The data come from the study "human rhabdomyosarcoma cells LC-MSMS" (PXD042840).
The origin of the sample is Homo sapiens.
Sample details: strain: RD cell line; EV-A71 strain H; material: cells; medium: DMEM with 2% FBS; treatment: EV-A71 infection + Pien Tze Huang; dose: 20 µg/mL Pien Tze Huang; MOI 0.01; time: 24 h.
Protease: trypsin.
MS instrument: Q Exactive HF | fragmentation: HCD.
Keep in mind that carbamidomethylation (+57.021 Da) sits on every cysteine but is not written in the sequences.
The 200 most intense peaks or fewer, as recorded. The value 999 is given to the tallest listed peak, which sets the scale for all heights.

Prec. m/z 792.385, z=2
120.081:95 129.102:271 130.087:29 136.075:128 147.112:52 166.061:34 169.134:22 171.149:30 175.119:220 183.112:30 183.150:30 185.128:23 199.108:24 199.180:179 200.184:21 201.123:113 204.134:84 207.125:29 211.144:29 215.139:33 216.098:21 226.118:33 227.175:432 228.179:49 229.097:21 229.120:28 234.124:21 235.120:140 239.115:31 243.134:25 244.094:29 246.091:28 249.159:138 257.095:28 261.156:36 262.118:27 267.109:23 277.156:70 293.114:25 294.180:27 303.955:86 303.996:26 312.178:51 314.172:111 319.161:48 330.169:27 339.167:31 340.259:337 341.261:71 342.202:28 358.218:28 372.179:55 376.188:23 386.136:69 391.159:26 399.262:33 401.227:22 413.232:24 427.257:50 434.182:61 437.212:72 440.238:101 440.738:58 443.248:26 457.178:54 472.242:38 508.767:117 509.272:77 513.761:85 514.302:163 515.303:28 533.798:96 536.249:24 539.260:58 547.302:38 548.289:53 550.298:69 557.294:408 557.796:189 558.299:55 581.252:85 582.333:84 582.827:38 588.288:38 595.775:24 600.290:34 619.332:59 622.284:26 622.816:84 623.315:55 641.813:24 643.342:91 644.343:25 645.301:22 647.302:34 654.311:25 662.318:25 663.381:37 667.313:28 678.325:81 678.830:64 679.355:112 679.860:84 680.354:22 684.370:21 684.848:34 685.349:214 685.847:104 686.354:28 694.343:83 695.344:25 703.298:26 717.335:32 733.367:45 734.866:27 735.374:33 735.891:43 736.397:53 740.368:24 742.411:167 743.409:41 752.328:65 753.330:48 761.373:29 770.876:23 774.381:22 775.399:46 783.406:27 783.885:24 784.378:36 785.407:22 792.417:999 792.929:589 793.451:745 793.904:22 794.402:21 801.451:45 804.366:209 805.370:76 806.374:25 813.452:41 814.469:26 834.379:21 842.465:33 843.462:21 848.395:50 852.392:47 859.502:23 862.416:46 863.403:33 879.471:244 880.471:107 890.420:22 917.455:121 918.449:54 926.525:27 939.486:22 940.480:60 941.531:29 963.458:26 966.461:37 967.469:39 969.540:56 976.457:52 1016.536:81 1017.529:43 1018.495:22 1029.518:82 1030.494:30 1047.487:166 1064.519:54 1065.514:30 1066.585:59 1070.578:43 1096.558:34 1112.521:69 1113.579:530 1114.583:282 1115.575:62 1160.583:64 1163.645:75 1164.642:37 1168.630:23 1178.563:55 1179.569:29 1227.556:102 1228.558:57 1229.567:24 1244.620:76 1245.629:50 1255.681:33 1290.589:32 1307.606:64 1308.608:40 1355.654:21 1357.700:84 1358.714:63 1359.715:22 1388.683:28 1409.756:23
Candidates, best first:
1. LYENFISEFEHR [90%]
PTMs: none; Elemental formula: C73H102N18O22; Monoisotopic mass: 1582.7416 Da; Matched intensity: 12%; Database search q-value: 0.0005; Organism: Homo sapiens; Observed mass: 1582.755 Da
Peak assignments: 120.081 immonium F, 136.075 immonium Y, 175.119 y1, 249.159 a2, 277.156 b2, 312.178 y2, 588.288 y4, 645.301 y10-H2O 2+, 654.311 y10 2+, 667.313 b5, 717.335 y5, 804.366 y6, 805.370 y6 M+1, 806.374 y6 M+2, 917.455 y7, 1047.487 y8-NH3, 1064.519 y8, 1065.514 y8 M+1, 1178.563 y9, 1179.569 y9 M+1, 1290.589 y10-NH3, 1307.606 y10, 1308.608 y10 M+1